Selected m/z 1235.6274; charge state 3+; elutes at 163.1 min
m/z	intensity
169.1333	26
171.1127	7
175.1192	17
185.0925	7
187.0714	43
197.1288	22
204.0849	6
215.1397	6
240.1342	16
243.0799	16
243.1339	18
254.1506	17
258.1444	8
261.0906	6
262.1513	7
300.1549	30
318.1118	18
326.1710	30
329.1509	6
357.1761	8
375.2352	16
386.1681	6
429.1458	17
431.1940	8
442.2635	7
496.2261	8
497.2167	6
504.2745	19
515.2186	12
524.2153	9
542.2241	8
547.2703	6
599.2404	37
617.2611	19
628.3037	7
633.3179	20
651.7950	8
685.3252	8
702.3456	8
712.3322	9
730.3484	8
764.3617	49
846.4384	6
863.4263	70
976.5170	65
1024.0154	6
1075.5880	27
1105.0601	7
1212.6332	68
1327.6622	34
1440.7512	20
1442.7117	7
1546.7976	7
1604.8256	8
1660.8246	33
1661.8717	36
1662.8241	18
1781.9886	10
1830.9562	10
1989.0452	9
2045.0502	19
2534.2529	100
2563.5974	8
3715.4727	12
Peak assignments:
175.12: y1
262.15: y2
375.24: y3
504.27: y4
633.32: y5
764.36: y6
863.43: y7
976.52: y8
1075.59: y9
1212.63: y10
1327.66: y11
1440.75: y12
1660.82: y14
1830.96: y16
1989.05: y18
1105.06: y20++
2534.25: y23
261.09: b2
318.11: b3
617.26: b6
730.35: b7
2045.05: b21
243.08: b2-H2O
429.15: b4-H2O
542.22: b5-H2O
599.24: b6-H2O
712.33: b7-H2O
702.35: a7
169.13: int(PV-CO)
171.11: int(LG)
187.07: int(GE)
197.13: int(PV)
215.14: int(EL-CO)
240.13: int(GVT-H2O)
243.13: int(EL)
258.14: int(GVT)
300.15: int(GEL)
326.17: int(PVE)
357.18: int(GELG)
431.19: int(MGEL)
Candidate: EMGELGLLGVTAPVEYGGTGLGYLDHVIVMEEISR
ID confidence: confident, 99%
Modified residues: none | Formula: C164H262N40O53S2 | Calculated monoisotopic mass: 3703.8477 Da | Error: +3.4 ppm | Share of listed intensity explained: 81% | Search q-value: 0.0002 | Observed mass: 3703.860 Da | Order taken from the database: E1-M2, E4-G6, L8-A12, P13-E15, Y16-G17, G18-T19, G20-L21, G22-Y23

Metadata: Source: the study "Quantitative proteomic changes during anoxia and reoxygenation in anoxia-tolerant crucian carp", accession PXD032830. Sample details: organism: Carassius carassius. Digestion was done with trypsin. These spectra were measured on Q Exactive.